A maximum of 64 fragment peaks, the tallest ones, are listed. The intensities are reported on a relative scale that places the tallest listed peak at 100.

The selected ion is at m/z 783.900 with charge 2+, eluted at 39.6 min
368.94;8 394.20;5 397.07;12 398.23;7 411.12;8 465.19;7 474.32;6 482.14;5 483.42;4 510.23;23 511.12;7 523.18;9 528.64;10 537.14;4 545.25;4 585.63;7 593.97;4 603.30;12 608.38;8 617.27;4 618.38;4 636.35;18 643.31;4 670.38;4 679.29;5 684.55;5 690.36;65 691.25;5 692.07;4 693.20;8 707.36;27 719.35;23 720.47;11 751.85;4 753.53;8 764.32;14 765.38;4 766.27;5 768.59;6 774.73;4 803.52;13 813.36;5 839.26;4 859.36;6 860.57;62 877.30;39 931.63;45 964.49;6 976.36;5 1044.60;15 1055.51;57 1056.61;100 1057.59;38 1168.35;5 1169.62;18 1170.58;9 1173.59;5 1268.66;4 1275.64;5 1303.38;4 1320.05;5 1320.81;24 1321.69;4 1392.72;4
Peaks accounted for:
mz,ion
690.36,y_6
860.57,y_8
931.63,y_9
877.30,b_8
707.36,b_6
1320.81,y_12
636.35,b_5
1044.60,y_10
764.32,b_7
803.52,y_7
603.30,y_5
523.18,b_4
608.38,a_5
859.36,b_8-18
964.49,b_9
474.32,y_4
1173.59,y_11
691.25,y_6 M+1
679.29,a_6
394.20,b_3
1392.72,b_13
765.38,b_7 M+1
Shortlist:
  VM(+15.99)FEIAGISEEVAR [99%]
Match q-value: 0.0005; Precursor neutral mass: 1565.785 Da; Order not fixed by the main ion series: V1-M2, E11-A13

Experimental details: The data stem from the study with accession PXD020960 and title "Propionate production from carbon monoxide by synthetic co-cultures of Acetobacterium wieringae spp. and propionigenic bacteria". The study covers Acetobacterium wieringae and Anaerotignum neopropionicum DSM 3847. Sample conditions: strain: Acetobacterium wieringae strain JM + Anaerotignum neopropionicum DSM 3847; material: cell pellet; treatment: carbon monoxide with 20 mM acetate; medium: basal medium with 1 mM formate, 0.1 g/L yeast extract, 20 mM acetate, CO/N2/CO2 (50:30:20) headspace; time: day 15; extract: SDS lysate, in-gel trypsin digest; fraction: gel slice 3. The protease here was trypsin. Instrument used: LTQ Orbitrap. Fragmentation used: CID. Fragment masses are of low resolution, good to about 0.5 m/z.